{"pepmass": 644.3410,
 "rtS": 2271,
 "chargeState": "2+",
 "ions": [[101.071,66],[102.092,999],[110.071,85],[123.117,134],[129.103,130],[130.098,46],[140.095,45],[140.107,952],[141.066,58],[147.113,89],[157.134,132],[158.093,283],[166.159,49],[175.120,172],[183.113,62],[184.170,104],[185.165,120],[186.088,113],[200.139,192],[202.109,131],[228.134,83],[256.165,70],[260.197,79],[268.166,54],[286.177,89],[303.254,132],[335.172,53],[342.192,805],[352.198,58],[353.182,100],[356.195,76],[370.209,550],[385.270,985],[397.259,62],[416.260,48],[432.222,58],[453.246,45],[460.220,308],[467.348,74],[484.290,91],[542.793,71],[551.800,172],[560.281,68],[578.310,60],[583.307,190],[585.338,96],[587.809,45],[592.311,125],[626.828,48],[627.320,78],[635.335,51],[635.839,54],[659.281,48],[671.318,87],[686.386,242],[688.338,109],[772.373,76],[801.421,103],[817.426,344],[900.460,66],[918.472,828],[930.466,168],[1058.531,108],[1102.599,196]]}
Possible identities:
- NAK(+56.03)TMTTSHLK, 0.90
Calculated monoisotopic mass: 1286.6653 Da | Share of listed intensity explained: 34% | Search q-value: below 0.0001 | Species: Homo sapiens
What each peak is: imm H = 110.07, y1-H2O = 129.10, y1 = 147.11, a2 = 158.09, b2 = 186.09, y2 = 260.20, b3-H2O = 352.20, b3-NH3 = 353.18, b3 = 370.21, y3 = 397.26, b4-H2O = 453.25, y4 = 484.29, y9-H2O++ = 542.79, y9++ = 551.80, y10-H2O++ = 578.31, y5 = 585.34, parent-H2O++ = 635.34, parent-H2O++ isotope = 635.84, y6 = 686.39, y7 = 817.43, y8-H2O = 900.46, y8 = 918.47, y9 = 1102.60

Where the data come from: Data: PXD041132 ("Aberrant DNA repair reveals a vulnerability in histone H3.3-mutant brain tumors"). The biological material was derived from Homo sapiens. Digested with trypsin. Fragmentation: HCD; instrument: Q Exactive HF.